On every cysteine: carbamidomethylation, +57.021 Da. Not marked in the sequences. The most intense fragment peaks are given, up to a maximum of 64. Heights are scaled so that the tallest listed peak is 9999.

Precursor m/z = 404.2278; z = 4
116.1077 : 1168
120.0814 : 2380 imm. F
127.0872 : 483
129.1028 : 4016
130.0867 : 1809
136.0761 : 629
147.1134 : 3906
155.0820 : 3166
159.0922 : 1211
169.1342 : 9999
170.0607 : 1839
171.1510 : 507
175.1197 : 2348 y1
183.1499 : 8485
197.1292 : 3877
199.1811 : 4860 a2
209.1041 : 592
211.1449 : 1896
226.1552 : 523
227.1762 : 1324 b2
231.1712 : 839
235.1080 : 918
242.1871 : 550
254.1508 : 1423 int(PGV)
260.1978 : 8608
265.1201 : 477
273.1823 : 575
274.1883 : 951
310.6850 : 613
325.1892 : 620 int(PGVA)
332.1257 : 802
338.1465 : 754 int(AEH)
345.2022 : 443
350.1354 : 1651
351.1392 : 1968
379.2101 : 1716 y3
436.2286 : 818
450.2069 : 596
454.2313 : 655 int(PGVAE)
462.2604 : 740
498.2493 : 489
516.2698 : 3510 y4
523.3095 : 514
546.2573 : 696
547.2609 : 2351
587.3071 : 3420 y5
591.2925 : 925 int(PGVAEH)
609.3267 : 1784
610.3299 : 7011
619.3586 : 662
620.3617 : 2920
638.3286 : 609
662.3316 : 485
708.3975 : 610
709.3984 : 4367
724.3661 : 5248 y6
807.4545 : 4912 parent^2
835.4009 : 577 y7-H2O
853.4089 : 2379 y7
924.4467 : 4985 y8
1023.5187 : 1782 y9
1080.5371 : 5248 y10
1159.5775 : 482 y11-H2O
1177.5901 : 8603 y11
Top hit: LLPIPGVAEHAHGFR
Confidence in the match: high
PTMs: none; Chemical formula: C75H116N22O18; Monoisotopic mass: 1612.8838 Da; Precursor mass error: -1.1 ppm; Bond coverage: 11 of 14; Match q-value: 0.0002; Protein match: NADH dehydrogenase (ndh, A0ABY3YU93); Protein's organism: Streptomyces rimosus; Neutral mass: 1612.882 Da

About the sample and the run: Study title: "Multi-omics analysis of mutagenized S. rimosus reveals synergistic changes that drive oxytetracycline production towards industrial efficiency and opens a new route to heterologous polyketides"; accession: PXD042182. The sample material stems from Streptomyces rimosus subsp. rimosus. Recorded for this sample: material: cells. The protease used was trypsin. The data come from Q Exactive HF. Note that fragments of known charge are reported as if singly charged.